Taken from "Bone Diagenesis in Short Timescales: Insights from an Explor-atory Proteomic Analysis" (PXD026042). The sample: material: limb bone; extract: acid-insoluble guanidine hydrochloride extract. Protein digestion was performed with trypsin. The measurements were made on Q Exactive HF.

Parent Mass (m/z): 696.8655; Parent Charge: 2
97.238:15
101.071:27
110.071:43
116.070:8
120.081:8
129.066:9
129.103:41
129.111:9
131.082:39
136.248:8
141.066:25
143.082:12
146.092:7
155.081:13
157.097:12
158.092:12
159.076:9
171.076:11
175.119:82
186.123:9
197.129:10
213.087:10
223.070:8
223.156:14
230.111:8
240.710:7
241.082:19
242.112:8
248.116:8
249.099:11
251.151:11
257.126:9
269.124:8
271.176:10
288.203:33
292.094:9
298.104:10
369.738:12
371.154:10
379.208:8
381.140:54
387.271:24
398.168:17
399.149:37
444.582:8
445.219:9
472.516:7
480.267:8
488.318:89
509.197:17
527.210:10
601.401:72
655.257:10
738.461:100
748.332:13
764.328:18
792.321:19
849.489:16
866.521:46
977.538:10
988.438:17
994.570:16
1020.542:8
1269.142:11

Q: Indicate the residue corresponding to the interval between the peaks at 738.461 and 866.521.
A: Taking the difference yields 128.060, in agreement with glutamine (Q), residue mass 128.059.

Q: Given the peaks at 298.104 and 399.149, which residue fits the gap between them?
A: gap=101.045; residue=threonine (T); residue mass=101.048

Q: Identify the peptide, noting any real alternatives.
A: {"[Gln->pyro-Glu]-QEGTQQHITVLR": 0.99}

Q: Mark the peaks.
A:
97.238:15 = none
101.071:27 = imm Q
110.071:43 = imm H
116.070:8 = none
120.081:8 = none
129.066:9 = none
129.103:41 = none
129.111:9 = none
131.082:39 = GT-CO internal
136.248:8 = none
141.066:25 = GT-H2O internal
143.082:12 = none
146.092:7 = none
155.081:13 = none
157.097:12 = none
158.092:12 = y1-NH3
159.076:9 = GT internal
171.076:11 = none
175.119:82 = y1
186.123:9 = none
197.129:10 = none
213.087:10 = a2
223.070:8 = b2-H2O
223.156:14 = HI-CO internal
230.111:8 = none
240.710:7 = none
241.082:19 = b2
242.112:8 = none
248.116:8 = none
249.099:11 = none
251.151:11 = HI internal
257.126:9 = QQ internal
269.124:8 = none
271.176:10 = y2-NH3
288.203:33 = y2
292.094:9 = none
298.104:10 = b3
369.738:12 = y6++
371.154:10 = a4
379.208:8 = QHI internal
381.140:54 = b4-H2O
387.271:24 = y3
398.168:17 = none
399.149:37 = b4
444.582:8 = none
445.219:9 = none
472.516:7 = none
480.267:8 = none
488.318:89 = y4
509.197:17 = b5-H2O
527.210:10 = b5
601.401:72 = y5
655.257:10 = none
738.461:100 = y6
748.332:13 = none
764.328:18 = a7
792.321:19 = b7
849.489:16 = y7-NH3
866.521:46 = y7
977.538:10 = none
988.438:17 = b9-H2O
994.570:16 = y8
1020.542:8 = none
1269.142:11 = none

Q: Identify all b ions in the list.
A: b2, b3, b4, b5 and b7.